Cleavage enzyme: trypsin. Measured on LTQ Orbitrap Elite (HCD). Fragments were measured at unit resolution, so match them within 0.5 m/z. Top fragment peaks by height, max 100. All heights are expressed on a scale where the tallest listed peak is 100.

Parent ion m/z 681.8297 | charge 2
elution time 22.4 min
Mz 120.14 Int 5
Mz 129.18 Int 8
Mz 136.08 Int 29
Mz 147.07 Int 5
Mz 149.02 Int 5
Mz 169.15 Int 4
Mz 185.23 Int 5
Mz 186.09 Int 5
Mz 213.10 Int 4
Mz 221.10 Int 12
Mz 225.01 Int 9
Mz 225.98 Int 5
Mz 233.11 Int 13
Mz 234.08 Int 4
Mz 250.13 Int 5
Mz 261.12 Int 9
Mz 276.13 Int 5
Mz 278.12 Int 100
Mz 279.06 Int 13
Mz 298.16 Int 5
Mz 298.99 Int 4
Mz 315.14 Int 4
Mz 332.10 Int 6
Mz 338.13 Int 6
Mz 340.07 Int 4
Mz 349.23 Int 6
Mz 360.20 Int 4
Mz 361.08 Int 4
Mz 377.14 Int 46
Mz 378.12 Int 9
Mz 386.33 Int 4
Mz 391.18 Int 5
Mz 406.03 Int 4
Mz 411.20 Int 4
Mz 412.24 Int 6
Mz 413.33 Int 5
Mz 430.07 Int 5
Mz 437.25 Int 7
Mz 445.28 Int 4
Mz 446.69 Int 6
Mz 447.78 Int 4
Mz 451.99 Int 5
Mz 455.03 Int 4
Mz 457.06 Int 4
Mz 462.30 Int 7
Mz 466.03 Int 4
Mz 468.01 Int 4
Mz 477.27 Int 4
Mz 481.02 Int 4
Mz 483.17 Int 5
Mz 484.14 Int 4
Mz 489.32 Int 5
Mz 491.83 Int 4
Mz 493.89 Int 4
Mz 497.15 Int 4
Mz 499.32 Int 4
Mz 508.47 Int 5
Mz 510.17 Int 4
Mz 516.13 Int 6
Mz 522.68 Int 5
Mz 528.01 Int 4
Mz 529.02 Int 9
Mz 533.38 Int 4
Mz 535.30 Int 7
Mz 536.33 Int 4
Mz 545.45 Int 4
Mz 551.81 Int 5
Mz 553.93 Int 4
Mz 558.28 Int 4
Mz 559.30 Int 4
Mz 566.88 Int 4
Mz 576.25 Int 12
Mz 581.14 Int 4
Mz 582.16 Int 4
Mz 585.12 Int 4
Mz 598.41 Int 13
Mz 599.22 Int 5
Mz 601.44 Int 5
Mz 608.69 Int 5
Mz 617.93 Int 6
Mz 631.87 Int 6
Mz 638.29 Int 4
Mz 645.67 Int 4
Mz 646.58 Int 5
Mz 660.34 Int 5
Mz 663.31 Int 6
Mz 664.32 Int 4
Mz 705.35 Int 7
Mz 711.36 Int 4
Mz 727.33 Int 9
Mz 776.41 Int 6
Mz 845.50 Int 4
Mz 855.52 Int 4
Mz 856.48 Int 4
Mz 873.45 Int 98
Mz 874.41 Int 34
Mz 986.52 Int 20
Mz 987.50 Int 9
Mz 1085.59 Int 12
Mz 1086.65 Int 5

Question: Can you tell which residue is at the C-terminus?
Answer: K (lysine).

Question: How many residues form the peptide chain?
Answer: Length: 12 residues.

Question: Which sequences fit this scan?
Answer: YNVLPAENADEK
Confidence: 0.99

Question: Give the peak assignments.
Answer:
y1 +K: 147.07
y2 +E: 276.13
y3 +D: 391.18
y5 +NA: 576.25
y6 +E: 705.35
y7 +A: 776.41
y8 +P: 873.45
y9 +L: 986.52
y10 +V: 1085.59
b2 +YN: 278.12
b3 +V: 377.14
y1-18: 129.18
y4-17: 445.28
y5-18: 558.28
b2-17: 261.12
b3-17: 360.20
a2: 250.13
a3: 349.23
b3 M+1: 378.12
y8 M+1: 874.41
y9 M+1: 987.50
y10 M+1: 1086.65